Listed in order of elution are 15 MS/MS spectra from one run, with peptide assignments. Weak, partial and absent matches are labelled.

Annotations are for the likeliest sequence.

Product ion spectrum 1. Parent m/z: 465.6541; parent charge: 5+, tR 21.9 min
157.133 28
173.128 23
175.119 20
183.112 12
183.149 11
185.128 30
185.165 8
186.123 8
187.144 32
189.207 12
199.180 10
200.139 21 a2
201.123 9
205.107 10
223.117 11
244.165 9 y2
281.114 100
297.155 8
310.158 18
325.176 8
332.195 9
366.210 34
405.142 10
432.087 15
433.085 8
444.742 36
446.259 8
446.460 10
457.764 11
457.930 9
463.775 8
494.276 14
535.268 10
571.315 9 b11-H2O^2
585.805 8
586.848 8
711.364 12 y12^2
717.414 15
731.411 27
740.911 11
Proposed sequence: NITIKLGYANAKIYKC[+57.0215]DNPK (tentative)

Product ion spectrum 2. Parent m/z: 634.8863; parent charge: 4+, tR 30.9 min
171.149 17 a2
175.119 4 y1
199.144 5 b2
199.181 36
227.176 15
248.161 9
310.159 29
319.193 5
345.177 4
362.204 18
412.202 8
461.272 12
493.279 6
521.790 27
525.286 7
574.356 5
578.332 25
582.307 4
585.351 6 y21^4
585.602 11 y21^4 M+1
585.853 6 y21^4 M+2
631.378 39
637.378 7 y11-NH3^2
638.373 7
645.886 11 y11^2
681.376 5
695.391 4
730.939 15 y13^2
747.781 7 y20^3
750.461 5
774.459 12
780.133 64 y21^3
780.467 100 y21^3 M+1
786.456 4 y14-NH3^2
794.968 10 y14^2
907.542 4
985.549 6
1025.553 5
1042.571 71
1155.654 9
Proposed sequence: VVPGNRVLIQGIYSIRKVGKPSR (good)
Backbone bonds with an ion: 6 of 22; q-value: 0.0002; Species: Drosophila melanogaster

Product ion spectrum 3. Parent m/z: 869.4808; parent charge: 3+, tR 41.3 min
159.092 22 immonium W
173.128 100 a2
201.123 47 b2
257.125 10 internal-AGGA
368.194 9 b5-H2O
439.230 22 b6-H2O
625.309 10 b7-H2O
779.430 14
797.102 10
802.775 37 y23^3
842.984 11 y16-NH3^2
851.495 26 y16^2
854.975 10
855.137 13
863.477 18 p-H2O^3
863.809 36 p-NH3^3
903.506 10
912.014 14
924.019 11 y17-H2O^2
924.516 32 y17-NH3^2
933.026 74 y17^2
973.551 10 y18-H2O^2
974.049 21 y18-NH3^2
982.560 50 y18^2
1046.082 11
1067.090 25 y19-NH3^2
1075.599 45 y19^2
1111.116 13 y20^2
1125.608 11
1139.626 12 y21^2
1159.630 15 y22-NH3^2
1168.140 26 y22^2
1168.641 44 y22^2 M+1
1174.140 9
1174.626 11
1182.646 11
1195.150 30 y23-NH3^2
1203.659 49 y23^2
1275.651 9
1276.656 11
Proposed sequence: TVAGGAWVYSTTAAASVRSAVRRLR (good)
Backbone bonds with an ion: 8 of 24; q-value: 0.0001; Species: Drosophila melanogaster

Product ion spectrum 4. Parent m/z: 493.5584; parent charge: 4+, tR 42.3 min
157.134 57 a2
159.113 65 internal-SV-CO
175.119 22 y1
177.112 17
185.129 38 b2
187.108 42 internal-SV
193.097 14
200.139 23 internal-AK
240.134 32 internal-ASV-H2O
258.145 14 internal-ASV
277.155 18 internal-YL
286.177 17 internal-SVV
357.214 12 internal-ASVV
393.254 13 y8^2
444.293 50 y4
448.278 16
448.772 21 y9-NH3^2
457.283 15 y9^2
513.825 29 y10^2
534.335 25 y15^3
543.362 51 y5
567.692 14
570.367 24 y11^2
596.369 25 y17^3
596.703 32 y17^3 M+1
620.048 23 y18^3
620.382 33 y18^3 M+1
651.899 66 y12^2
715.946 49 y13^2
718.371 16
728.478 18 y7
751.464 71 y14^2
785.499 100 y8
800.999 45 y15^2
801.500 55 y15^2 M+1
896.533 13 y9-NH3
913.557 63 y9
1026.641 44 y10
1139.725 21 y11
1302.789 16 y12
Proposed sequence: LASVVAKYLLQGGKVAVVR (firm)
Backbone bonds with an ion: 14 of 18; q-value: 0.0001; Species: Drosophila melanogaster

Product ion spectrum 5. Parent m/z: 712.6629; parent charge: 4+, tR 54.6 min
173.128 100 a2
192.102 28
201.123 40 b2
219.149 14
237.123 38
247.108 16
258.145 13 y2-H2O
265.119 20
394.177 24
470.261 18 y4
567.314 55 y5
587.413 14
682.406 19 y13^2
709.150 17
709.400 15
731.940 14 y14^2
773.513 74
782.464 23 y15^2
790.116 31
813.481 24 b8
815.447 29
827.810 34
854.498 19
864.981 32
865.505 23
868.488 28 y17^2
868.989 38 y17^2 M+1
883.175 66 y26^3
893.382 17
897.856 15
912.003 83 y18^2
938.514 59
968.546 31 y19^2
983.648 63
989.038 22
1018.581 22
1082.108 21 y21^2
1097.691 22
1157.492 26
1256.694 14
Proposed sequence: SLSGIVKQVLSGDTVVIRATKGAPPPEK (good)
Backbone bonds with an ion: 11 of 27; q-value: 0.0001; Species: Drosophila melanogaster

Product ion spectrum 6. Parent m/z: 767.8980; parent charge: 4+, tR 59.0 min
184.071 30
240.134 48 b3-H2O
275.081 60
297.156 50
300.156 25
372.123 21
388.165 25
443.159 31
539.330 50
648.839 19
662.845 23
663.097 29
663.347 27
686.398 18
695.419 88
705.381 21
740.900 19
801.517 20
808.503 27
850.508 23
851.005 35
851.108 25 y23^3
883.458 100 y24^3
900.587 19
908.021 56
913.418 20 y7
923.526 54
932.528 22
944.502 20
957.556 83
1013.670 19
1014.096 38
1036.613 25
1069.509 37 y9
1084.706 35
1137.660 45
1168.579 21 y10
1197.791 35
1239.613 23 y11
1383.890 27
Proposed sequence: GSLYPPLSSIRNVSMNIAVGVTKC[+57.0215]AYDR (tentative)

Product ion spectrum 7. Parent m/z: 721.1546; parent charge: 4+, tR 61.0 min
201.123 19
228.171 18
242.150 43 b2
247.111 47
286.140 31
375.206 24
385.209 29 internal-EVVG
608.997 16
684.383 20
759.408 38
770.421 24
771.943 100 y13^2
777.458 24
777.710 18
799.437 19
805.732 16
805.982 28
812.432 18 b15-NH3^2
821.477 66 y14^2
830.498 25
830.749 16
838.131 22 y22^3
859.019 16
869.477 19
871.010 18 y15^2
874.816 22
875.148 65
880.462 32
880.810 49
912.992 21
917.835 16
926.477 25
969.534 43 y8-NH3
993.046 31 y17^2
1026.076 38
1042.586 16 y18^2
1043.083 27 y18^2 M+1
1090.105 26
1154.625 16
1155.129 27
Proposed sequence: LQQTQAKVDEVVGIMRVNVEKVLER (good)
Backbone bonds with an ion: 7 of 24; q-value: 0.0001; Species: Drosophila melanogaster

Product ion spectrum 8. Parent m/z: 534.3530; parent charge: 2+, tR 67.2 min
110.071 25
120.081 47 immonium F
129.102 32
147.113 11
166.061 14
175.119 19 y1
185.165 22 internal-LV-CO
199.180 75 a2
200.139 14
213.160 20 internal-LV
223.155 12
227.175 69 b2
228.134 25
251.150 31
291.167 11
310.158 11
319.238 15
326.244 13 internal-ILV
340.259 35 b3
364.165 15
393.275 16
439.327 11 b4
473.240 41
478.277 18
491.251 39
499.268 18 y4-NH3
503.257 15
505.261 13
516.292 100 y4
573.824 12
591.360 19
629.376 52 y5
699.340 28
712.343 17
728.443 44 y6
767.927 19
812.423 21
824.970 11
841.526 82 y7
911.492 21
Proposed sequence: LILVIPPFR (firm)
Backbone bonds with an ion: 5 of 8; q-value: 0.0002

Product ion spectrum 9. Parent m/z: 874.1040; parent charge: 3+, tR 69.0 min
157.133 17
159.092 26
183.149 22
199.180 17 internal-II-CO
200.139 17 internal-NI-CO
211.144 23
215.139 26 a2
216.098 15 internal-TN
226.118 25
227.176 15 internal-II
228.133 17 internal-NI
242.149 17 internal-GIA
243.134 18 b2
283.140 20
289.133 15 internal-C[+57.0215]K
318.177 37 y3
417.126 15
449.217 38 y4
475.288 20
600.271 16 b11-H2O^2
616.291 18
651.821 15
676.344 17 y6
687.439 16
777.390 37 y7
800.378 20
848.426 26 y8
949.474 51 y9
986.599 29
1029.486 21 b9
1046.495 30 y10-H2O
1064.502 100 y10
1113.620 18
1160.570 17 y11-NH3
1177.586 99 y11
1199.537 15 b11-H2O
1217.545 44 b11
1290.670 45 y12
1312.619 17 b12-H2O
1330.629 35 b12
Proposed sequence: ELC[+57.0215]KPGIAC[+57.0215]MGIILDTATNIMGNK (firm)
Backbone bonds with an ion: 12 of 23; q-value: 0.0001; Species: Drosophila melanogaster

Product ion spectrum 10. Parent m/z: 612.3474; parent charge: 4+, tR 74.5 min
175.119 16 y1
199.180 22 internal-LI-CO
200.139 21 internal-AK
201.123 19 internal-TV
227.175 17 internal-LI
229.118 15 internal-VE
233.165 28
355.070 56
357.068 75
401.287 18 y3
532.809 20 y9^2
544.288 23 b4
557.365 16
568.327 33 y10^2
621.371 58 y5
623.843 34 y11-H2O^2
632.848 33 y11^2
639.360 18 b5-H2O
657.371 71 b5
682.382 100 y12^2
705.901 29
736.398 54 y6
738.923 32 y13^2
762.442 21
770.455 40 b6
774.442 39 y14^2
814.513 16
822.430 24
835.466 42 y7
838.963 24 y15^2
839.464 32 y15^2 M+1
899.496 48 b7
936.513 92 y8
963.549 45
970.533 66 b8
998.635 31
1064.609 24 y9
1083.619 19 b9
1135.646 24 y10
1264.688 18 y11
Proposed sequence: KWQTLIEAIVEAKTVDGYLLR (firm)
Backbone bonds with an ion: 15 of 20; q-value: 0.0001; Species: Drosophila melanogaster

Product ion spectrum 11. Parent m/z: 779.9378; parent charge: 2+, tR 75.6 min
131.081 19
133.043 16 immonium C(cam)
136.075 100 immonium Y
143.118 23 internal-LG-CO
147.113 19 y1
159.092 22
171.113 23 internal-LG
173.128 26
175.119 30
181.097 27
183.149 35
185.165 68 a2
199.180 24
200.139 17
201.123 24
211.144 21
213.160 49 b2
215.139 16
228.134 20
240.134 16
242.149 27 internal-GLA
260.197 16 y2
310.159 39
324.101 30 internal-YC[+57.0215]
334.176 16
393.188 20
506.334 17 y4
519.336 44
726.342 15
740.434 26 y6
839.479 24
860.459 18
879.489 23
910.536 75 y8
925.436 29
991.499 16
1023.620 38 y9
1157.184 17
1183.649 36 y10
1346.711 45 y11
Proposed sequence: IVYC[+57.0215]LGLAYFVLK (firm)
Backbone bonds with an ion: 8 of 12; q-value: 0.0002; Species: Drosophila melanogaster

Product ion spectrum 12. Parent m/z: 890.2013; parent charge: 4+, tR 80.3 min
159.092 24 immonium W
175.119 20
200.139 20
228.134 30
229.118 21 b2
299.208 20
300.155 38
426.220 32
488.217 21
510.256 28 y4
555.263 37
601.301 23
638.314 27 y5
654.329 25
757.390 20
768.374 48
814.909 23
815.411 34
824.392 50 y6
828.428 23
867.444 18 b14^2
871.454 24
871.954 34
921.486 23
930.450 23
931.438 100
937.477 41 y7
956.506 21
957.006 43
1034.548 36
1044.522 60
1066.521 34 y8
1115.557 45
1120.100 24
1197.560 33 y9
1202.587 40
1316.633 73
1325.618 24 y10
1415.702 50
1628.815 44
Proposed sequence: VETQQLC[+57.0215]LDTRLYLLDSAIQMELWQEAYK (good)
Backbone bonds with an ion: 9 of 28; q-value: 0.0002; Species: Drosophila melanogaster

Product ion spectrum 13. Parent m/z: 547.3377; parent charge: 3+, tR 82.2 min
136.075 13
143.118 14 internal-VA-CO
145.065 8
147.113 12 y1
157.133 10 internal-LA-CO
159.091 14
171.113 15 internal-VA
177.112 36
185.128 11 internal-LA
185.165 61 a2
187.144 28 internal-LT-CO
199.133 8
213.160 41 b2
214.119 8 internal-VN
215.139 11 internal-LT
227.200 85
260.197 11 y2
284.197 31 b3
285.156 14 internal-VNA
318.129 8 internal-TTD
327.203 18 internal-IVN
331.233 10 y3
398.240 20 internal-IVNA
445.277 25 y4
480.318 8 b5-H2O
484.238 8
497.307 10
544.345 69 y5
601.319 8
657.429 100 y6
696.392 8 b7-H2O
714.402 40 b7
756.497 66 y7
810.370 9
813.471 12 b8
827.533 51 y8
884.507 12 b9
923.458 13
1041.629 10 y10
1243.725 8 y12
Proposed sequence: VLALTTDVAVIVNAIK (firm)
Backbone bonds with an ion: 13 of 15; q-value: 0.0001

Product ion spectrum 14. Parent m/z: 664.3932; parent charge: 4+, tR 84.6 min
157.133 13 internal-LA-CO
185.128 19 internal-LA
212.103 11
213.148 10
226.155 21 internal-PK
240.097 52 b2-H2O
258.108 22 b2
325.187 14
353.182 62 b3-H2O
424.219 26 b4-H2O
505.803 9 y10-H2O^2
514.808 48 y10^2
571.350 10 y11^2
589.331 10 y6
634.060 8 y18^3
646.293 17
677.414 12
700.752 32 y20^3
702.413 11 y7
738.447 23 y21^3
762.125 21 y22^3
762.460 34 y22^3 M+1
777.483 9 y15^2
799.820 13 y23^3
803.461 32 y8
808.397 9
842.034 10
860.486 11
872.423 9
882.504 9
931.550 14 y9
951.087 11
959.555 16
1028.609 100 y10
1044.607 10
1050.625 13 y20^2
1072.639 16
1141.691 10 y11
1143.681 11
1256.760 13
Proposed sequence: EQLAIAEFAKSLLVIPKTLSVNAAK (firm)
Backbone bonds with an ion: 12 of 24; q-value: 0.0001; Species: Drosophila melanogaster

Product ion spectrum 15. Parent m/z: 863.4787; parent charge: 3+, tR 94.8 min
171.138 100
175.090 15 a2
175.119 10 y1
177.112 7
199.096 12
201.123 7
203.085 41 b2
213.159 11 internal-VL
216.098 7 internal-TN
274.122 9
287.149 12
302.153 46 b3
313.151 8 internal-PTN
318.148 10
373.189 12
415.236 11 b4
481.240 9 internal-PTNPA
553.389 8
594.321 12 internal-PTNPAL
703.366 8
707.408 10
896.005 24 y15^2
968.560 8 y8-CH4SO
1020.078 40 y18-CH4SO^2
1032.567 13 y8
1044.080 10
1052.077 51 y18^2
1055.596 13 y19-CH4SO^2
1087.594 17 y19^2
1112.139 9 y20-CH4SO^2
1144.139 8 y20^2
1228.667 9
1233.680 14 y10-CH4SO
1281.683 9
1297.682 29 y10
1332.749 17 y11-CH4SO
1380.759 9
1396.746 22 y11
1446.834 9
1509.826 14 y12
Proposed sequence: AMVLAPTNPALIVHQAIM[+15.9949]VLQWR (good)
Backbone bonds with an ion: 10 of 22; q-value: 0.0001; Species: Drosophila melanogaster

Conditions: The sample originates from Drosophila melanogaster. Recorded for this sample: material: ovary; genotype: transgenic Zucchini-TurboID; treatment: bait: Zucchini-TurboID; extract: streptavidin-enriched biotinylated peptides. Digestion protease: trypsin. Mass spectrometer Orbitrap Eclipse, fragmentation HCD.